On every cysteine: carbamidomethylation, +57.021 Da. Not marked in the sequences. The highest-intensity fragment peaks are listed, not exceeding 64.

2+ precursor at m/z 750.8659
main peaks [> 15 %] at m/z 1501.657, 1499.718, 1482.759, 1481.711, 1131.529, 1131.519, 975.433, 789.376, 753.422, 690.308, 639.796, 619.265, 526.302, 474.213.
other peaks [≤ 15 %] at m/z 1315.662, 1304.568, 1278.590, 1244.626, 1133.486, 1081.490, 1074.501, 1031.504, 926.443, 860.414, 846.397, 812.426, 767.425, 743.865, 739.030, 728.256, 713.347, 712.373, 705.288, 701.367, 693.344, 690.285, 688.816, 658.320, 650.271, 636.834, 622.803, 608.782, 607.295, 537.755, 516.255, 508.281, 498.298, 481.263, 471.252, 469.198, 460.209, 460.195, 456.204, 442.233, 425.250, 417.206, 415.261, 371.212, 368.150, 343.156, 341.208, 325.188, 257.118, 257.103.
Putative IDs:
  GQALGVDAVADEEAR (99%)
Modifications: none | Chemical formula: C61H101N19O25 | Calculated monoisotopic mass: 1499.7216 Da | Mass error: -2.9 ppm | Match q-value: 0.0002 | Protein: 3-isopropylmalate dehydratase large subunit (leuC, B8GY66) | Observed mass: 1499.717 Da | Specificity: one end was not made by the enzyme | Residues whose order the peaks leave open: G1-Q2, D11-R15
Ion assignments:
m/z 619.27: y5
m/z 690.31: y6
m/z 789.38: y7
m/z 860.41: y8
m/z 975.43: y9
m/z 1074.50: y10
m/z 537.76: y10^2
m/z 1131.53: y11
m/z 1244.63: y12
m/z 622.80: y12^2
m/z 1315.66: y13
m/z 658.32: y13^2
m/z 526.30: b6
m/z 712.37: b8
m/z 713.35: y14-H2O^2
m/z 508.28: b6-H2O

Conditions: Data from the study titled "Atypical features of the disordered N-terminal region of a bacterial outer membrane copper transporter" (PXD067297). Sample: Caulobacter vibrioides NA1000. The proteins were cleaved with trypsin. For these measurements the instrument was timsTOF Pro.